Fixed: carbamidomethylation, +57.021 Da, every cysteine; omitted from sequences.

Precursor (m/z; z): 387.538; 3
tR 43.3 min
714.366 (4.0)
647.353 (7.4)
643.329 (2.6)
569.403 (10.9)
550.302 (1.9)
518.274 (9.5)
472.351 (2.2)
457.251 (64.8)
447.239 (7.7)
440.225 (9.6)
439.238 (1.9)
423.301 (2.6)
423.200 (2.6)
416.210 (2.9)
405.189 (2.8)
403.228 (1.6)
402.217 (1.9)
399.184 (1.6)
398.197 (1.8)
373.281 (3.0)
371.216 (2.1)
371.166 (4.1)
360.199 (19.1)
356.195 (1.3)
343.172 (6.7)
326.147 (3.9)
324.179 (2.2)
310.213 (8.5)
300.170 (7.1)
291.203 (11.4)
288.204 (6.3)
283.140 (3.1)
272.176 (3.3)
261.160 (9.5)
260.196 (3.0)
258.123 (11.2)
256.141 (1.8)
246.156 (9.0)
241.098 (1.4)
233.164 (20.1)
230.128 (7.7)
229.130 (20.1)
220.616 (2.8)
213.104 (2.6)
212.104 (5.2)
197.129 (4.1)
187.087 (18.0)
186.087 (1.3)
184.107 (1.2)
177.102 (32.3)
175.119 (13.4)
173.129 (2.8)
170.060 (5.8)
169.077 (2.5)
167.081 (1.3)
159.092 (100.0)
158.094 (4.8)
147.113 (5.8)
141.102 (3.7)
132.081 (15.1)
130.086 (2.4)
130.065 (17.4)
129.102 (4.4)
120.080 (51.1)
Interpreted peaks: 175.12 [y1 +R]; 246.16 [y2 +A]; 360.20 [y3 +N]; 457.25 [y4 +P]; 229.13 [y4(2+)]; 643.33 [y5 +W]; 714.37 [y6 +A]; 261.16 [b2 +FL]; 447.24 [b3 +W]; 518.27 [b4 +A]; 158.09 [y1-17]; 343.17 [y3-17]; 439.24 [y4-18]; 440.23 [y4-17]; 220.62 [y4-17(2+)]; 233.16 [a2]; 184.11 [PN-28 internal]; 186.09 [NA internal]; 212.10 [PN internal]; 230.13 [WA-28 internal]; 258.12 [WA internal]; 272.18 [LW-28 internal]; 283.14 [PNA internal]; 300.17 [LW internal]; 120.08 [F immonium]; 159.09 [W immonium]
ID: FLWAWPNAR [uncertain, 50%] / FIWAWPNAR [uncertain, 50%]
Mass alone cannot separate the I and L versions.
Neutral mass: 1159.592 Da

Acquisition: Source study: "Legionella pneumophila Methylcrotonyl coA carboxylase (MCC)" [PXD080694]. The study's record names Legionella pneumophila subsp. pneumophila and Legionella pneumophila subsp. pneumophila str. Philadelphia 1. Experimental condition: strain: Philadelphia 1 (ATCC 33152); extract: StrepXT affinity purification, SDS-PAGE gel band. Proteins were digested with trypsin. For these measurements the instrument was Orbitrap Exploris 240.